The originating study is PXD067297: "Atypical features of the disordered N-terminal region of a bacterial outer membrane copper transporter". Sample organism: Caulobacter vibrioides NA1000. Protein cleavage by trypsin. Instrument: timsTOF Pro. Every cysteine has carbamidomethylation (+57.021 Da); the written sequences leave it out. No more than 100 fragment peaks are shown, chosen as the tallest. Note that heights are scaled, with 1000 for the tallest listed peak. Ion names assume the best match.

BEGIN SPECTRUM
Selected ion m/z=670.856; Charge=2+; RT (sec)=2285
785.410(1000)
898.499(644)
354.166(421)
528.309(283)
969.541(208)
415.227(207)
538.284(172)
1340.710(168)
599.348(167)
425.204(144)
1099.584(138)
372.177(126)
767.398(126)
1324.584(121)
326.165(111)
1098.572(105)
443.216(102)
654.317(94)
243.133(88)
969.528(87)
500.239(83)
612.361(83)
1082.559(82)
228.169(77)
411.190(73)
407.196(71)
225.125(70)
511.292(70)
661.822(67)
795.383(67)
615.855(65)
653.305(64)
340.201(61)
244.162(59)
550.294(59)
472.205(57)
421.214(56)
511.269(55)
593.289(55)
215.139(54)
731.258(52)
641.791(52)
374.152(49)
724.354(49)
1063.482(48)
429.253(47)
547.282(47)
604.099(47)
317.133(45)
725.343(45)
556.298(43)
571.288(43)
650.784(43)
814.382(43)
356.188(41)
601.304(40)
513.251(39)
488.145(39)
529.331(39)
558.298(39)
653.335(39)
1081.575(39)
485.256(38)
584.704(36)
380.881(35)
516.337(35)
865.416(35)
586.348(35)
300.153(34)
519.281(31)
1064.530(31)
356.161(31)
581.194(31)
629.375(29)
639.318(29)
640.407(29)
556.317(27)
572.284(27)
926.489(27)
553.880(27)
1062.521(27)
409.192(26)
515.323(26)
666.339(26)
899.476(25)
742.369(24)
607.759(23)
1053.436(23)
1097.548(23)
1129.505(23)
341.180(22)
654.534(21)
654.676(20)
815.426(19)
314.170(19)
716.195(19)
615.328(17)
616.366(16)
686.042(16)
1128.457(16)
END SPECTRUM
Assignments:
244.162  y2 +PK
415.227  y4 +GN
528.309  y5 +L
599.348  y6 +A
785.410  y8 +DA
898.499  y9 +L
969.541  y10 +A
1098.572  y11 +E
243.133  b2 +EL
372.177  b3 +E
443.216  b4 +A
556.298  b5 +L
742.369  b7 +DA
926.489  b9 +AL
1097.548  b11 +GN
341.180  y3-NH3
511.292  y5-NH3
767.398  y8-H2O
225.125  b2-H2O
354.166  b3-H2O
425.204  b4-H2O
538.284  b5-H2O
653.305  b6-H2O
724.354  b7-H2O
795.383  b8-H2O
215.139  a2
1340.710  p
300.153  int. ALD
314.170  int. LEA
1099.584  y11 M+1
Possible peptides:
1. ELEALDAALGNPK (confidence 99%)
PTMs: none
Chemical formula: C58H97N15O21
Calculated monoisotopic mass: 1339.6983 Da
Protein match: Phosphoglycerate kinase (pgk, B8H4J9)
Taxon: Caulobacter vibrioides
Neutral mass: 1339.697 Da
Order taken from the database: E1-L2, D6-A7, G10-N11, P12-K13